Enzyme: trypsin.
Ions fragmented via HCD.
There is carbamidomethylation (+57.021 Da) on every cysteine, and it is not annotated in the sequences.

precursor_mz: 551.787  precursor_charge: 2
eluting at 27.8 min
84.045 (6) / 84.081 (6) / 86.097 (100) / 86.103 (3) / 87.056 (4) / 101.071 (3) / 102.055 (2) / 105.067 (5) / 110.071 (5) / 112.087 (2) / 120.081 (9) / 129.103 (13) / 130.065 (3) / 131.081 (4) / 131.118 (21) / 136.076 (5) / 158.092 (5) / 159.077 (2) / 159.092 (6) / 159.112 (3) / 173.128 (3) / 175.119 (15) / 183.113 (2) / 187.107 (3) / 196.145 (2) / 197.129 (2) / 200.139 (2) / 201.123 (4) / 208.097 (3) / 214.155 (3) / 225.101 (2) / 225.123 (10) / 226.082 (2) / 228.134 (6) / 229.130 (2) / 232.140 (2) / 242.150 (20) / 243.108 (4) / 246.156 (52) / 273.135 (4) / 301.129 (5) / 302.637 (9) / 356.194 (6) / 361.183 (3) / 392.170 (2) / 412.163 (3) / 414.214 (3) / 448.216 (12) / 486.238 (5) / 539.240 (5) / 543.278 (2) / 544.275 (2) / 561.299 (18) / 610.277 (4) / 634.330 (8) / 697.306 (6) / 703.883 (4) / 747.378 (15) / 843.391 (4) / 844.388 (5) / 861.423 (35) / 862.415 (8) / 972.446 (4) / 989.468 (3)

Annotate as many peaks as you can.
175.119 → y1+ +R
246.156 → y2+ +A
361.183 → y3+ +D
448.216 → y4+ +S
561.299 → y5+ +L
747.378 → y6+ +W
861.423 → y7+ +N
242.150 → b2+ +IQ
356.194 → b3+ +N
158.092 → y1-NH3+
229.130 → y2-NH3+
544.275 → y5-NH3+
844.388 → y7-NH3+
972.446 → y8-NH3+
486.238 → y8-H2O++
225.123 → b2-NH3+
214.155 → a2+
543.278 → precursor-NH3++
173.128 → internal LS-CO
183.113 → internal LS-H2O
201.123 → internal LS
243.108 → internal QN
273.135 → internal NW-CO
301.129 → internal NW
414.214 → internal NWL
84.045 → immonium Q-NH3
86.097 → immonium L/I
87.056 → immonium N
101.071 → immonium Q
112.087 → immonium R-NH3
159.092 → immonium W

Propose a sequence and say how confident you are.
* IQNWLSDAR, firm, 99%

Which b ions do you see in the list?
b2 and b3.

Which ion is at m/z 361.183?
Ion: y3+. m/z: 361.183. Corresponds to the last 3 residues (DAR), charge 1+.

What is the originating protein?
Ras-related protein Rab-14 (EmuJ_000449500, A0A068Y4P5), residues 141 to 149.

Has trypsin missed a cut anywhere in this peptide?
No site was missed.